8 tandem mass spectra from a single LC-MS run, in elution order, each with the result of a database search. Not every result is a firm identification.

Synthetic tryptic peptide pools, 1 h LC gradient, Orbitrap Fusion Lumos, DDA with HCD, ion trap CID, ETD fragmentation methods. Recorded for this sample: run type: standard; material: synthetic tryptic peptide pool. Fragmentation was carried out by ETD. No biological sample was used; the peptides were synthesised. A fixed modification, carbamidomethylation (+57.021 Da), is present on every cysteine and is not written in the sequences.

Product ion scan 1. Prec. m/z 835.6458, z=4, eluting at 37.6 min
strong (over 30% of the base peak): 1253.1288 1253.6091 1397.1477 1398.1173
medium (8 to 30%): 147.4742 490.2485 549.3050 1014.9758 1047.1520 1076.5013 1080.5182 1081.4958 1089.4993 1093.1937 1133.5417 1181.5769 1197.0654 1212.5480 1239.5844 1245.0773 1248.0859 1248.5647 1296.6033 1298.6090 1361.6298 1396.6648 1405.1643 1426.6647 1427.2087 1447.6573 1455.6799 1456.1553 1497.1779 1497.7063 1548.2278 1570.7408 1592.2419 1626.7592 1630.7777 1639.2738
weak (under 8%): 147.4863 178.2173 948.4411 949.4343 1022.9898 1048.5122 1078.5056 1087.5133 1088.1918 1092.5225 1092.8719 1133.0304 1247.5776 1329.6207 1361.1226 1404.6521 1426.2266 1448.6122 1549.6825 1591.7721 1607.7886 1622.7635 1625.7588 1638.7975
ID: SPFVTSPISM[Oxidation]TM[Oxidation]PPHGSLQGYQTYGHFPSR (probable, 85%)
Marked peaks:
z4	490.2485
c5	549.3050
z8	948.4411
c19^2	1022.9898
z28^3	1047.1520
z9	1076.5013
c10	1080.5182
y9	1092.5225
c21^2	1133.0304
c21^2 iso1	1133.5417
c11	1181.5769
c22^2	1197.0654
z10	1239.5844
c23^2	1247.5776
c23^2 iso1	1248.0859
z11	1296.6033
z25^2	1396.6648
c28^2	1548.2278
z14+H	1625.7588

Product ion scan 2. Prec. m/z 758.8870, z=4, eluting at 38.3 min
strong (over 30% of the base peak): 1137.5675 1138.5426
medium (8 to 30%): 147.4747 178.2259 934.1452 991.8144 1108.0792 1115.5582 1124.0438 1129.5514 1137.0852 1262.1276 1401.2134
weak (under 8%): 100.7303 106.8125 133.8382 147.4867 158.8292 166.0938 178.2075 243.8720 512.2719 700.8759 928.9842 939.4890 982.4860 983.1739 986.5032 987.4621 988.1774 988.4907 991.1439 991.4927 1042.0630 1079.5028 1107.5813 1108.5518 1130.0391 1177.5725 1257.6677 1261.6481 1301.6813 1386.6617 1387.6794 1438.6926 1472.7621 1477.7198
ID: TDEGTEVAFPLLVSHRSQPQQPSQPQR (uncertain, 60%)
Marked peaks:
z4	512.2719
c17^2	928.9842
z25^3	934.1452
z19^2	1107.5813
c11	1177.5725
c23^2	1261.6481

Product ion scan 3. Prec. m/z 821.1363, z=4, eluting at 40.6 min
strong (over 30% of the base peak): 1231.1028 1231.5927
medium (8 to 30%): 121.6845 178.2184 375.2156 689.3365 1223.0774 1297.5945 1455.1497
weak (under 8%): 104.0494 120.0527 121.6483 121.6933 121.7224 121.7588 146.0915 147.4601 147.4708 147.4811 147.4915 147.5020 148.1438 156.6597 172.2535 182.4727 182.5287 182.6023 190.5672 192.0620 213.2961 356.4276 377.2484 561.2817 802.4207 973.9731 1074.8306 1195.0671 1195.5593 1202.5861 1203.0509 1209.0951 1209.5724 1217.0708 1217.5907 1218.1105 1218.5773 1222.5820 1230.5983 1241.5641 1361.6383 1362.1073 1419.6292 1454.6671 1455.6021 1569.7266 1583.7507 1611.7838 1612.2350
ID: QEAADGHPAM[Oxidation]SSHFTQDLLPEQGIQDAFPK (uncertain, 60%)
Marked peaks:
c1	146.0915
z3	375.2156
z5	561.2817
z6	689.3365
z7	802.4207
z21^2	1195.0671
z21^2 iso1	1195.5593
z22^2	1230.5983
c24^2	1297.5945
c25^2	1361.6383
c27^2	1454.6671

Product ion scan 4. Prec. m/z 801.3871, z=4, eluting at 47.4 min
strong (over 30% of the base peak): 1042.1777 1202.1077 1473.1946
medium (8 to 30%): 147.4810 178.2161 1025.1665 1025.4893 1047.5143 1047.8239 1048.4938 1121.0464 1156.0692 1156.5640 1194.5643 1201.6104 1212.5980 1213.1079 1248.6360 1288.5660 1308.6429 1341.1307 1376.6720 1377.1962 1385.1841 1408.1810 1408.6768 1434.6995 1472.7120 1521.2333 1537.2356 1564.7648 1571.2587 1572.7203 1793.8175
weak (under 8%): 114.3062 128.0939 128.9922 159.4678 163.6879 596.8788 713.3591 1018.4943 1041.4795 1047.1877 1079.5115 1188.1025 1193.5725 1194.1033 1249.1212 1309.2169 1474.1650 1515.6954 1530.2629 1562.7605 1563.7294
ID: M[Oxidation]ATDSWALAVDEQEAAAESLSNLHLKEEK (probable, 85%)
Marked peaks:
c28^3	1025.1665
c10	1079.5115
c11	1194.5643
z25^2	1376.6720
c26^2	1408.1810
c26^2 iso1	1408.6768
c27^2	1472.7120
c28^2	1537.2356
c17	1793.8175

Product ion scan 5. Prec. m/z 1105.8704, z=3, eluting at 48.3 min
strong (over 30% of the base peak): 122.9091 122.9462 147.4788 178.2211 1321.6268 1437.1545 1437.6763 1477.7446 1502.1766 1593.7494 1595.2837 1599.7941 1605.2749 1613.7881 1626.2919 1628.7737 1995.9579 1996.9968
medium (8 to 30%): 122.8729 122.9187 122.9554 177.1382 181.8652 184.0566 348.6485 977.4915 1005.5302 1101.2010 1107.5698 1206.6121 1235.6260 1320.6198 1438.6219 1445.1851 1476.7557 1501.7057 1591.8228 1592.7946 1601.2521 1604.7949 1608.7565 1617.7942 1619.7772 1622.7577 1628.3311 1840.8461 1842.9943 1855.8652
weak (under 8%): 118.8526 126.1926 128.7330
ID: LALENM[Oxidation]TKATELEDIYQDAASNM[Oxidation]LVAICR (probable, 90%)
Marked peaks:
z8+H	977.4915
c9	1005.5302
c11	1235.6260
z12	1320.6198
z12+H	1321.6268
z25^2	1437.1545
c13-H	1476.7557
c13	1477.7446
z26^2	1501.7057
c14	1592.7946
z28^2	1593.7494
y16	1855.8652
c17	1996.9968

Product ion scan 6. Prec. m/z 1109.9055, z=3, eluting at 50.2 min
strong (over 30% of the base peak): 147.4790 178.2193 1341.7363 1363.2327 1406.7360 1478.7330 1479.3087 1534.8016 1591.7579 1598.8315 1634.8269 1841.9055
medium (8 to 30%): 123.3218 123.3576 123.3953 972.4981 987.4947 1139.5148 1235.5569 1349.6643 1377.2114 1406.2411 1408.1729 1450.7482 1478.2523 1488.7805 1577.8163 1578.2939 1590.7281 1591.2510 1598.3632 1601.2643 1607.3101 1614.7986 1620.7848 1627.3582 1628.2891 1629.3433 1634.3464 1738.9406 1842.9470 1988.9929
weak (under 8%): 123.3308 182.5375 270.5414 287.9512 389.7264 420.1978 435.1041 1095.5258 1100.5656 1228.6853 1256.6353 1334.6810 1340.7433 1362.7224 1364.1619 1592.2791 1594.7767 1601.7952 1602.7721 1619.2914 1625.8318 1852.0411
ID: DQLGSSFYSHLPELHIFQIKGEIGNQLEK (probable, 90%)
Marked peaks:
z9+H	972.4981
c10	1139.5148
y11	1228.6853
z12	1340.7433
z12+H	1341.7363
c12	1349.6643
z23^2	1362.7224
z24^2	1406.2411
z26^2	1478.2523
c26^2	1478.7330
z27^2	1534.8016
c14	1591.7579
z28^2	1598.8315
z15+H	1738.9406
c16	1841.9055
z16+H	1852.0411
c17	1988.9929

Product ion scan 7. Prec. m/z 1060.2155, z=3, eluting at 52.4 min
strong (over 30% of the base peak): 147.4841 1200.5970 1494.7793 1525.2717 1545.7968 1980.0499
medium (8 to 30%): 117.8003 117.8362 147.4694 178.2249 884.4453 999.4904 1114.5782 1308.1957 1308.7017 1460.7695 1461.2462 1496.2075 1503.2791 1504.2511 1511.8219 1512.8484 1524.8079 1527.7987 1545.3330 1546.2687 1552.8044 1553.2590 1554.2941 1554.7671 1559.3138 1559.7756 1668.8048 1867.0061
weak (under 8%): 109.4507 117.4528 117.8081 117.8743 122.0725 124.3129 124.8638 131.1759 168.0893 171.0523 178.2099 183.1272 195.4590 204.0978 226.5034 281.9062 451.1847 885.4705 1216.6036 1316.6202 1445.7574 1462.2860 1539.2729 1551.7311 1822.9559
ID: SSNPYLLSHPSEPLELVVSGATETLNPAQK (uncertain, 60%)
Marked peaks:
z8	884.4453
z8+H	885.4705
z11+H	1114.5782
c11	1200.5970
c28^2	1461.2462
z28^2	1494.7793
z15	1511.8219
c29^2	1525.2717
c15	1668.8048
y18	1867.0061
c18	1980.0499

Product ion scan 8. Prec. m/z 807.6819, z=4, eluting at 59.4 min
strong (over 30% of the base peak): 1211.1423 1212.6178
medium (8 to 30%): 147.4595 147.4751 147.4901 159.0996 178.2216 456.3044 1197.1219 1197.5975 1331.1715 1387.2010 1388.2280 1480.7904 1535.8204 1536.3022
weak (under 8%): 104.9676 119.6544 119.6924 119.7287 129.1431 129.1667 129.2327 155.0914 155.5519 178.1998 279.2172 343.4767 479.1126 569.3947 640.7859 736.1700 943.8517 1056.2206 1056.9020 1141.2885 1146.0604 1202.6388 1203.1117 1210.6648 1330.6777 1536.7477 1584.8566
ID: HDAAQLQQLFLSLGLEENAHCAPVLLALR (uncertain, 60%)
Marked peaks:
c1	155.0914
z1	159.0996
z4	456.3044
z5	569.3947
c24^2	1330.6777
c24^2 iso1	1331.1715
c25^2	1387.2010
c28^2	1535.8204